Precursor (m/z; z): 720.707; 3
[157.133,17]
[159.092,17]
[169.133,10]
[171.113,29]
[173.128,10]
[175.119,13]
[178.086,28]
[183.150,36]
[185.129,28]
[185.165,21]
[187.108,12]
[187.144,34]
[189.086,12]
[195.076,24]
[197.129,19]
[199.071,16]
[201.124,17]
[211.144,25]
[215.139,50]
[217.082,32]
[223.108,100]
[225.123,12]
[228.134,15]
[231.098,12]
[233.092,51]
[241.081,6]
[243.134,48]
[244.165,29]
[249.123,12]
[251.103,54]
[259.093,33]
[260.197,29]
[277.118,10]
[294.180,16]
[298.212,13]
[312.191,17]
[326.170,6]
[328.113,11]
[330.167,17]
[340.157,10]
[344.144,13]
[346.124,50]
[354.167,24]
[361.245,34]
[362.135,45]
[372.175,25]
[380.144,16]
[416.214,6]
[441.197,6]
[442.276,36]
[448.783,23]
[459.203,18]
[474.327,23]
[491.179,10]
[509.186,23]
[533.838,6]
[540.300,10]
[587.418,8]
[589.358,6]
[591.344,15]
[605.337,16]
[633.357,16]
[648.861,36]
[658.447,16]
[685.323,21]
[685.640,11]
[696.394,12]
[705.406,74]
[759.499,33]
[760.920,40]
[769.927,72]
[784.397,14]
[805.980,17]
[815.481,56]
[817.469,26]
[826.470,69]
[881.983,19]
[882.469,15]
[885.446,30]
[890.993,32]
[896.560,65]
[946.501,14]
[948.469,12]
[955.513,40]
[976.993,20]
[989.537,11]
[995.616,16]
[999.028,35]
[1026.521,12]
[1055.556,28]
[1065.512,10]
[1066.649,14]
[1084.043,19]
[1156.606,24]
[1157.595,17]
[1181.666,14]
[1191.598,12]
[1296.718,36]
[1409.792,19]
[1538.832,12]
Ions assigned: 260.197 (y2 +LK) | 361.245 (y3 +T) | 474.327 (y4 +L) | 587.418 (y5 +I) | 658.447 (y6 +A) | 759.499 (y7 +T) | 896.560 (y8 +H) | 448.783 (y8++) | 995.616 (y9 +V) | 1066.649 (y10 +A) | 533.838 (y10++) | 1181.666 (y11 +D) | 591.344 (y11++) | 1296.718 (y12 +D) | 648.861 (y12++) | 1409.792 (y13 +L) | 705.406 (y13++) | 1538.832 (y14 +E) | 769.927 (y14++) | 826.470 (y15++ +L) | 890.993 (y16++ +E) | 955.513 (y17++ +E) | 999.028 (y18++ +S) | 251.103 (b2 +YS) | 380.144 (b3 +E) | 509.186 (b4 +E) | 696.394 (y13-H2O++) | 760.920 (y14-H2O++) | 817.469 (y15-H2O++) | 881.983 (y16-H2O++) | 882.469 (y16-NH3++) | 946.501 (y17-H2O++) | 233.092 (b2-H2O) | 362.135 (b3-H2O) | 491.179 (b4-H2O) | 223.108 (a2) | 157.133 (internal AI-CO) | 171.113 (internal AV) | 185.129 (internal AI) | 187.144 (internal LT-CO) | 189.086 (internal SE-CO) | 197.129 (internal LT-H2O) | 199.071 (internal SE-H2O) | 215.139 (internal LT) | 217.082 (internal SE) | 225.123 (internal EL-H2O) | 231.098 (internal EE-CO) | 241.081 (internal EE-H2O) | 243.134 (internal EL) | 259.093 (internal EE) | 298.212 (internal AIL) | 328.113 (internal SEE-H2O) | 344.144 (internal LDD) | 346.124 (internal SEE) | 354.167 (internal EEL-H2O) | 372.175 (internal EEL)
Peptide: YSEELELDDAVHTAILTLK (confidence 0.99)
Monoisotopic mass: 2159.0998 Da; Intensity explained: 68%; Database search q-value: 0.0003; Species: Psylliodes chrysocephalus; Observed mass: 2159.099 Da; Order not shown by the fragments: L18-K19

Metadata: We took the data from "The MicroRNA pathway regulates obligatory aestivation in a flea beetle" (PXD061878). Source organism: Psylliodes chrysocephalus. Sample conditions: material: whole body, adult females (pool of 4). Proteolysis: trypsin. Spectra were acquired by HCD fragmentation; the instrument was Q Exactive.